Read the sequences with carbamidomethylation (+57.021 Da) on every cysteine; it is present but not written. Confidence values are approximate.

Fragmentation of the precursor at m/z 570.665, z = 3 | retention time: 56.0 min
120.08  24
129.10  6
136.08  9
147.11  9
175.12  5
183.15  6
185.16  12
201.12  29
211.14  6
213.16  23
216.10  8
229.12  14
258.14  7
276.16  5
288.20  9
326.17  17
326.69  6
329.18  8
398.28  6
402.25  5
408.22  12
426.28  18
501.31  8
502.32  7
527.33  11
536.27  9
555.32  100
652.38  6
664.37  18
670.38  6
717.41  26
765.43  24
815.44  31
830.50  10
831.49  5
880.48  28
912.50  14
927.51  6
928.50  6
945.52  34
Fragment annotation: [(555.32, "b5"), (945.52, "y8"), (201.12, "int. LS"), (880.48, "b8"), (717.41, "y6"), (426.28, "b4"), (326.17, "int. VEP"), (229.12, "int. VE"), (527.33, "a5"), (830.50, "y7"), (147.11, "y1"), (216.10, "int. SQ"), (329.18, "int. LSQ"), (502.32, "y4"), (258.14, "y2-18"), (183.15, "int. PL-28"), (326.69, "b6^2+"), (129.10, "y1-18"), (928.50, "y8-17"), (211.14, "int. PL"), (652.38, "b6"), (927.51, "y8-18"), (276.16, "y2")]
Best match: RIGVEPLDLSQLLEK
Estimated probability: 0.99
Molecular formula: C76H132N20O24; Explained intensity: 63%; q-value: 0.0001; Source protein: Regulator of spindle assembly protein 2 (rsa-2, G5EFV3); Residues: 451-465; Precursor neutral mass: 1708.973 Da; Order not fixed by the main ion series: R1-V4, S10-Q11

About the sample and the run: Sample species: Caenorhabditis elegans. Sample details: material: embryos; treatment: heat stress (26 °C); extract: GFP-Trap immunoprecipitation. Protein digestion was performed with trypsin. Spectra were recorded on Orbitrap Exploris 480 using HCD fragmentation.